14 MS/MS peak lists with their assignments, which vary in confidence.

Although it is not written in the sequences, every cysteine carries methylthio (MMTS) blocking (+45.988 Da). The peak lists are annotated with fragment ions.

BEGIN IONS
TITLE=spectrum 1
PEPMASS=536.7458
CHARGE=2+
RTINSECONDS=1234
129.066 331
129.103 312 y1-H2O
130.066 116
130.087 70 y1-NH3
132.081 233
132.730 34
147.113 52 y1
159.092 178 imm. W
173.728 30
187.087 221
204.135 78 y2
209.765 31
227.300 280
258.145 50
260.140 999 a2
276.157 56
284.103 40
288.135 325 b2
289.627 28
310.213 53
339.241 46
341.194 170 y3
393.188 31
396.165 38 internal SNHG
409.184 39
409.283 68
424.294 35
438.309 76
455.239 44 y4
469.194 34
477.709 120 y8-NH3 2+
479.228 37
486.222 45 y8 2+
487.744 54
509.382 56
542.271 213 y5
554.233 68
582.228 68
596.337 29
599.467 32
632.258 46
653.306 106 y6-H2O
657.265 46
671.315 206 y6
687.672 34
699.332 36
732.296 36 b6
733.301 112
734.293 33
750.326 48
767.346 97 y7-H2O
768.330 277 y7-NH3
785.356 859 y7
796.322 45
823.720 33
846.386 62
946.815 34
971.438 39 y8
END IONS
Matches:
- TWNESNHGK - confident, 99%
Calculated monoisotopic mass: 1071.4734 Da; Precursor error: +3.4 ppm; Bonds covered: 8 of 8; Order not fixed by the main ion series: none

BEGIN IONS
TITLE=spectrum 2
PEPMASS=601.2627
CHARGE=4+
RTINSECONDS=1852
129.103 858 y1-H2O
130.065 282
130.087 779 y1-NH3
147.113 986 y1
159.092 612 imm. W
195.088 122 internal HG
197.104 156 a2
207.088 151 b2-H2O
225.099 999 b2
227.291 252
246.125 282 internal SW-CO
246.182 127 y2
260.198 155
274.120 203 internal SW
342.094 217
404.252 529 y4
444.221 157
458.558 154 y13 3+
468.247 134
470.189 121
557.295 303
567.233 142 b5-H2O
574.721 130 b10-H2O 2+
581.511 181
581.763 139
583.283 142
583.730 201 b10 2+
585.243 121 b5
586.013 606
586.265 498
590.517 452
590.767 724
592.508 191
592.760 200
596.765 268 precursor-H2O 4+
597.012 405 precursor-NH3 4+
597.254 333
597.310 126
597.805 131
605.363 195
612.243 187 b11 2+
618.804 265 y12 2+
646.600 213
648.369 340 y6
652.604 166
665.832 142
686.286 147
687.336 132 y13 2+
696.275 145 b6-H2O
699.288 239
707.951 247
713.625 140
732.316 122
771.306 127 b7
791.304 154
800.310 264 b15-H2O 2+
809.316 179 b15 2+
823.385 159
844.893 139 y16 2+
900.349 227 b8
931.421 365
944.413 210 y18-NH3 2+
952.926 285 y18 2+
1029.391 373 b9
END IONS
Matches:
- HSSWSEGEEHGYSSGHSR[Deamidated]GTVK - fairly confident, 90%
Calculated monoisotopic mass: 2401.0319 Da; Precursor error: -4.3 ppm; Bonds covered: 14 of 21; Source protein: Filaggrin-2 (FLG2, Q5D862); Order not fixed by the main ion series: H1-S2, S3-W4, Y12-G15, S17-R18, G19-T20

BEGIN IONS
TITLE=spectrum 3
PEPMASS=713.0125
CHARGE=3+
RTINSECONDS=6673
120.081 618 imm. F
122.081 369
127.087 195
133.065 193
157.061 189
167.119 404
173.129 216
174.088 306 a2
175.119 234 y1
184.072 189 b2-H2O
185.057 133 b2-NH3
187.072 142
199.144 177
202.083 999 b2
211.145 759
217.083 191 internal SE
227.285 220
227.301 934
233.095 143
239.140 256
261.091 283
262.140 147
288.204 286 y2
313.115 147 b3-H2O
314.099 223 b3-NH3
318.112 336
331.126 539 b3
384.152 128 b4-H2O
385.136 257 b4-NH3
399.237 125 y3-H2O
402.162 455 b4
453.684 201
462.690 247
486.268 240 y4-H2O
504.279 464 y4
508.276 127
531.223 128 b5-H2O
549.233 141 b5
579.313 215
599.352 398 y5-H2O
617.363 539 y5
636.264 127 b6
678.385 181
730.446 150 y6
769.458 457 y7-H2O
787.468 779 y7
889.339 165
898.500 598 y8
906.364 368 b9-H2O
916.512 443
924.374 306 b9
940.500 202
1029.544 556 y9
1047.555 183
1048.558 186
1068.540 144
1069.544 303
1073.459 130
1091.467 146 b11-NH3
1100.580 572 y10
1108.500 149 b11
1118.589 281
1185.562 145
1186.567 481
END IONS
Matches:
- NSEAFSSNSIAME[Dehydrated]GILSELR - leaning, 65%
- NSEAFSS[Dehydrated]NSIAMEGILSELR - doubtful, 5%
- NSEAFSSNS[Dehydrated]IAMEGILSELR - doubtful, 5%
- other - doubtful, 25%

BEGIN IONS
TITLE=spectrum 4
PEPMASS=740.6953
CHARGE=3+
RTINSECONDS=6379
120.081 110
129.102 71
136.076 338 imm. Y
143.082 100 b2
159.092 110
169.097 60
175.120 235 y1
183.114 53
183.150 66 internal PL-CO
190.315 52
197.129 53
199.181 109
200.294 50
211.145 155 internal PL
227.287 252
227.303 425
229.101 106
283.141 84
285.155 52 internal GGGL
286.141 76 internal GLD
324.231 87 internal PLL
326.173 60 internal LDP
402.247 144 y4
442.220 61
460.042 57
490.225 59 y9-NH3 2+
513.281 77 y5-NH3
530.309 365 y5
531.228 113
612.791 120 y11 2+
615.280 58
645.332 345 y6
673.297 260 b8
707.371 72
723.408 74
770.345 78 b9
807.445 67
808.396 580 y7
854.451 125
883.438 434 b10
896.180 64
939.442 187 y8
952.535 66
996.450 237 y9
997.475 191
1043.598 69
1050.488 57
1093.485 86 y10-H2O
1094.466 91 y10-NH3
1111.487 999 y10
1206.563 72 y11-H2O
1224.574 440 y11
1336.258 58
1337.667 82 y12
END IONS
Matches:
- AAMGGGLDPLLLN[Deamidated]GMYDQGAVR - confident, 99%
Calculated monoisotopic mass: 2219.0715 Da; Precursor error: -3.3 ppm; Bonds covered: 13 of 21; Order not fixed by the main ion series: M3-D8, G19-V21

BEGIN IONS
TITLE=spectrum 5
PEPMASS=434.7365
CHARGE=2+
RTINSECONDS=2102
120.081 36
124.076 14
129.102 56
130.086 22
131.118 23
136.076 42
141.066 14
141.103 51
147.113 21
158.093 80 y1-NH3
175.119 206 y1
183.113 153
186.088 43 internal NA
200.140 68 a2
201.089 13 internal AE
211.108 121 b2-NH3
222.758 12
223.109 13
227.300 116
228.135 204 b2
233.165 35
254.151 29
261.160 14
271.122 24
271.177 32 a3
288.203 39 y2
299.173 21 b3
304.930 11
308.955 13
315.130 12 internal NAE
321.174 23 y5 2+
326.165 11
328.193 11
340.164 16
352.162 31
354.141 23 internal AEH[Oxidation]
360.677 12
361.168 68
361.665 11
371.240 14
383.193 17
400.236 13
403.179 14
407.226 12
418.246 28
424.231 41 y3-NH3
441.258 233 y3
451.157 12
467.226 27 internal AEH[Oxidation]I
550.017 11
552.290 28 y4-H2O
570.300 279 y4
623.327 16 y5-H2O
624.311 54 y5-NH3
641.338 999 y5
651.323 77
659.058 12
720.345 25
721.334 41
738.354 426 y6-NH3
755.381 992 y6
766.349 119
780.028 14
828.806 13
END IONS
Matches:
- INAEH[Oxidation]IR - fairly confident, 90%
Calculated monoisotopic mass: 867.4563 Da; Precursor error: +2.5 ppm; Bonds covered: 6 of 6; Order not fixed by the main ion series: none

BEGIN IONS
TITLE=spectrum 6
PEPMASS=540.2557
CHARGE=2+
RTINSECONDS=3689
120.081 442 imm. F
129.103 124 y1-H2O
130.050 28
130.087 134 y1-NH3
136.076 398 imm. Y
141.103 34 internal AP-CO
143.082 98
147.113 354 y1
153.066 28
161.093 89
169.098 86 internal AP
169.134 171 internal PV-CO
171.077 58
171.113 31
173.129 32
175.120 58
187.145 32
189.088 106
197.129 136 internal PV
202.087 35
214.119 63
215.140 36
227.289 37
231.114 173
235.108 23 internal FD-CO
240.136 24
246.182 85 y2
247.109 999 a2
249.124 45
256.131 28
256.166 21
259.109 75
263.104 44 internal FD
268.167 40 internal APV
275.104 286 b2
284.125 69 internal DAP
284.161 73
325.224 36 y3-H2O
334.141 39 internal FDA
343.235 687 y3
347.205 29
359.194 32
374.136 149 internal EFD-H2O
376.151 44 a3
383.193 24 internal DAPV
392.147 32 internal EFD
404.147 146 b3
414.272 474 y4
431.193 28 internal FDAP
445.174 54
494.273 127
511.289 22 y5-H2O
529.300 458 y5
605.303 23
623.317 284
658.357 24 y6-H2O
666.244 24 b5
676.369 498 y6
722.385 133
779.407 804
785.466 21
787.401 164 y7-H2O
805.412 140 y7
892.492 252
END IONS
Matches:
- E[Dehydrated]YEFDAPVK - leaning, 80%
- EYE[Dehydrated]FDAPVK - doubtful, 5%
- other - doubtful, 15%

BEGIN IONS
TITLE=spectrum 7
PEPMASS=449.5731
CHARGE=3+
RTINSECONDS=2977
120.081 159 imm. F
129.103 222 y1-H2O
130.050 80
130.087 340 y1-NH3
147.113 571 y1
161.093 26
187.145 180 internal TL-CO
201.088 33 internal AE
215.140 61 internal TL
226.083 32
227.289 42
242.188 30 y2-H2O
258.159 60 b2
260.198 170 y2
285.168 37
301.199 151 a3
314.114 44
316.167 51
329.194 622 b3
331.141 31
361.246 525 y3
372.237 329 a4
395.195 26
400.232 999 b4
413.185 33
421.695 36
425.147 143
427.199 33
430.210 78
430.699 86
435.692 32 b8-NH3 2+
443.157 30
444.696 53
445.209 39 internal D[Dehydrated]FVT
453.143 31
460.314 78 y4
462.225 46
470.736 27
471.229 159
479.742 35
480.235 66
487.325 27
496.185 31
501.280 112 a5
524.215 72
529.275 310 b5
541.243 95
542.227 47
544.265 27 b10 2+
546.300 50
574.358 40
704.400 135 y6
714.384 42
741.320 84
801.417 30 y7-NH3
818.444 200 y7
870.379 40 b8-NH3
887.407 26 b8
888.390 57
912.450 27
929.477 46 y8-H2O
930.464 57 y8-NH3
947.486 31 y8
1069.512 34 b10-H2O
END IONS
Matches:
- RTAAEND[Dehydrated]FVTLK - leaning, 75%
- other - doubtful, 25%

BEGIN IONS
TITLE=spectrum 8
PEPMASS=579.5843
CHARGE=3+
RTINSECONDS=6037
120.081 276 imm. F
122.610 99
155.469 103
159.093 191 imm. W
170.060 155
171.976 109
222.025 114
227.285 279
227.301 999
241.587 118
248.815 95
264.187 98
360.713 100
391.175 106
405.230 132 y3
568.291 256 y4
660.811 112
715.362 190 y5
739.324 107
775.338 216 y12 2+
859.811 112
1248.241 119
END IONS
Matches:
- WDDREVCAFYMVR at M+1 - fairly confident, 90%
Calculated monoisotopic mass: 1734.7317 Da; Bonds covered: 4 of 12; Order not fixed by the main ion series: D2-A8, M11-R13

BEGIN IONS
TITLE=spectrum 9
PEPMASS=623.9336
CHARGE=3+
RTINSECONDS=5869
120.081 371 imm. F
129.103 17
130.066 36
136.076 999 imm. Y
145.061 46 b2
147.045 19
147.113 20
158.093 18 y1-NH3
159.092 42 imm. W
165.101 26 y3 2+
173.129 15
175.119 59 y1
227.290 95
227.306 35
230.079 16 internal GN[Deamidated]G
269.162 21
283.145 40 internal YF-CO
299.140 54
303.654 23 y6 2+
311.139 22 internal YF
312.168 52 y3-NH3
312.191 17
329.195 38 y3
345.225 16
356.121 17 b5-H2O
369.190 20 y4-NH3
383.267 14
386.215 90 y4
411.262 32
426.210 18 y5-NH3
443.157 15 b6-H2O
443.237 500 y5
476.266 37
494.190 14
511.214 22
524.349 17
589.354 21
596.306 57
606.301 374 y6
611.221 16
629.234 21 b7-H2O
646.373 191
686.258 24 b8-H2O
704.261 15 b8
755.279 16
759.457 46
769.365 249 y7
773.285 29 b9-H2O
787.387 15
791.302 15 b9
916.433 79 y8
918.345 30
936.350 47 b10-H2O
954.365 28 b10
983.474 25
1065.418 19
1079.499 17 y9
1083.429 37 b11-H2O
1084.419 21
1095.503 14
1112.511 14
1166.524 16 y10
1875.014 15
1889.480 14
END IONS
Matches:
- SGN[Deamidated]GGSWGSYFYYGGPGR - fairly confident, 95%
Calculated monoisotopic mass: 1868.7754 Da; Precursor error: +1.9 ppm; Bonds covered: 10 of 17; Order not fixed by the main ion series: S1-G2, N3-G8, P16-G17

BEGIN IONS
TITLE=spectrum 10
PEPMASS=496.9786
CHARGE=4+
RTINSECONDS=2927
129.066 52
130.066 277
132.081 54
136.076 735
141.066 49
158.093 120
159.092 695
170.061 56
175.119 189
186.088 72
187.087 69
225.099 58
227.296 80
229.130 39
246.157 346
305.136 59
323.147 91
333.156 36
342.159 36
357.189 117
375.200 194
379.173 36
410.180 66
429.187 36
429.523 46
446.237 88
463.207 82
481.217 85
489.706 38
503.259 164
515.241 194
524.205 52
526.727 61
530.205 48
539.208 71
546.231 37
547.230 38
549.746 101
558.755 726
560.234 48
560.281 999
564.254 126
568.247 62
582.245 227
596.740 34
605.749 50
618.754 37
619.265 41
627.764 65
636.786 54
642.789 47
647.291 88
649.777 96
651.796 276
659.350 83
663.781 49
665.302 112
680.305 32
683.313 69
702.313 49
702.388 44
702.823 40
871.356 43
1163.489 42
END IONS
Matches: no reliable match

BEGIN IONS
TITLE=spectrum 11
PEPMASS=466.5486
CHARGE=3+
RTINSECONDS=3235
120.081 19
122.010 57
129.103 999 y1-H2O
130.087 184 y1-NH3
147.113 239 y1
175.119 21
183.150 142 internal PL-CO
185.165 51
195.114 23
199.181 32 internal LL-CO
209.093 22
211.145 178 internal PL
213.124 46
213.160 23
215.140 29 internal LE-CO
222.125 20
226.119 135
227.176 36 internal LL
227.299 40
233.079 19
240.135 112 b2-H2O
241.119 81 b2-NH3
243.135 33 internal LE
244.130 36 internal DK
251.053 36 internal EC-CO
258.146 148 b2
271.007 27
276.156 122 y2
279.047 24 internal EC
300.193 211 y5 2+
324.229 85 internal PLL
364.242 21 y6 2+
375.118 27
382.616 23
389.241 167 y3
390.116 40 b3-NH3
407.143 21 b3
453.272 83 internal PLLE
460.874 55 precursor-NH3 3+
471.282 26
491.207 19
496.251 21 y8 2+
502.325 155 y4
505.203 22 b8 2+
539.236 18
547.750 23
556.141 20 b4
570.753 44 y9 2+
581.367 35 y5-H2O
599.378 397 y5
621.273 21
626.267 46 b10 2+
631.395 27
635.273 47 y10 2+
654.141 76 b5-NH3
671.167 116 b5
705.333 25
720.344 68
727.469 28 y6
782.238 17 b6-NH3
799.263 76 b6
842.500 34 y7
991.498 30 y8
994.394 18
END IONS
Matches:
- KECCDKPLLEK - confident, 99%
Calculated monoisotopic mass: 1396.6223 Da; Precursor error: +1.2 ppm; Bonds covered: 10 of 10; Source protein: Albumin (ALB, P02769); Order not fixed by the main ion series: none

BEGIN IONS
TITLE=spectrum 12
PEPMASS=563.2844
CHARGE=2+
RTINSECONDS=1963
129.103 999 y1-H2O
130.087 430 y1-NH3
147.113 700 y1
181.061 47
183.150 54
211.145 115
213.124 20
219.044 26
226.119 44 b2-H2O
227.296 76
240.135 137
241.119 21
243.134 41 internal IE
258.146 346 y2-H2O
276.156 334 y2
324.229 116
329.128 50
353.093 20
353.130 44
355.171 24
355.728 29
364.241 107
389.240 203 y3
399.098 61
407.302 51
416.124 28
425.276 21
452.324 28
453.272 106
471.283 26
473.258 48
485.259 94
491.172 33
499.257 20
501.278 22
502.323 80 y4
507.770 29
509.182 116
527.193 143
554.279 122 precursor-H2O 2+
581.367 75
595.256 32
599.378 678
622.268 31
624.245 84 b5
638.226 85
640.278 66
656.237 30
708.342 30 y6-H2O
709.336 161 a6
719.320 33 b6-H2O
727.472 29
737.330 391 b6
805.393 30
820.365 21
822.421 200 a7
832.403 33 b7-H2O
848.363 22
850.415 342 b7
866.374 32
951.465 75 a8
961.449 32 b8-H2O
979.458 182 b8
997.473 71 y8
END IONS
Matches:
- KDRDALIEK with a calcium ion in place of two protons (+37.947 Da); the site is not settled - fairly confident, 90%

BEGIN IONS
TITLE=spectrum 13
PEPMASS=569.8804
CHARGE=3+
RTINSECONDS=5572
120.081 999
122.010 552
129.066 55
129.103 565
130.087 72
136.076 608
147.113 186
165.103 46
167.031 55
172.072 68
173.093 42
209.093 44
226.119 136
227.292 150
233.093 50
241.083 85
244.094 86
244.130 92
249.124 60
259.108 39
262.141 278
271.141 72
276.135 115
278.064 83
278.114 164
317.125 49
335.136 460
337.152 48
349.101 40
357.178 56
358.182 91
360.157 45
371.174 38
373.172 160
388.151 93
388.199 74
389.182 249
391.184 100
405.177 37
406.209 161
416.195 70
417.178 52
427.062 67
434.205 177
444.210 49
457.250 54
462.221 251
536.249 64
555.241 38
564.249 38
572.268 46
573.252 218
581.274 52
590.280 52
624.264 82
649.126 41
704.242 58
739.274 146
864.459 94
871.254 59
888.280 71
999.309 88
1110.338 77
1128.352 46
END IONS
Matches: not identified

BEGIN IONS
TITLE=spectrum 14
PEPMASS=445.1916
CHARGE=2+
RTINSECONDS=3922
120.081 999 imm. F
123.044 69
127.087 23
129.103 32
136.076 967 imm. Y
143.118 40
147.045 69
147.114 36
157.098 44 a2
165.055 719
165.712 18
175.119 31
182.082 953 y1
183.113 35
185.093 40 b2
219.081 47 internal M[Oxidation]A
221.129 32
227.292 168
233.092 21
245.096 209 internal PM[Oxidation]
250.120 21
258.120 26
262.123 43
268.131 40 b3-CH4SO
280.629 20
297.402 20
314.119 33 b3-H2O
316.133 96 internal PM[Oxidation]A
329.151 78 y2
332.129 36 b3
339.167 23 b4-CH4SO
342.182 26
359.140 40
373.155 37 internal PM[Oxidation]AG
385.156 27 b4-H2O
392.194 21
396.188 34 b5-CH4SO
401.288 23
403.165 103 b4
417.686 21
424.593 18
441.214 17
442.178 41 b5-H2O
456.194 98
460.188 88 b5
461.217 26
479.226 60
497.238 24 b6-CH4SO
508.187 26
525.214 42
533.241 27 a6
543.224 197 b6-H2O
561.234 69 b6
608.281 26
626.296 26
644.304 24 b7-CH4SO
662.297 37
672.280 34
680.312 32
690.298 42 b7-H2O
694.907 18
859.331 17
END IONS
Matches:
- SPM[Oxidation]AGTFY - confident, 99%
Calculated monoisotopic mass: 888.3688 Da; Precursor error: -0.1 ppm; Bonds covered: 6 of 7; Order not fixed by the main ion series: S1-P2

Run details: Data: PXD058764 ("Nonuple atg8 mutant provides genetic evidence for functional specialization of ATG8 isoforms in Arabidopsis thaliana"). This one is from Arabidopsis thaliana. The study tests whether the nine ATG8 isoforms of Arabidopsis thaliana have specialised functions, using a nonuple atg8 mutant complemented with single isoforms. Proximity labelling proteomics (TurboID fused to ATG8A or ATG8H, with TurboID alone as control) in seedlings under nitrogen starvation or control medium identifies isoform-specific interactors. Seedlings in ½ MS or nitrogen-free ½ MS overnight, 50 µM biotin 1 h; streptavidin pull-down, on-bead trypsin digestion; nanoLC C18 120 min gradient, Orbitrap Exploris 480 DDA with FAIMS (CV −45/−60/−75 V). Recorded for this sample: strain: Col-0; material: seedlings, 7-day-old; extract: streptavidin pull-down of biotinylated proteins, on-bead trypsin digest. Proteolytic enzyme: trypsin. Acquisition details: instrument Orbitrap Exploris 480, fragmentation HCD.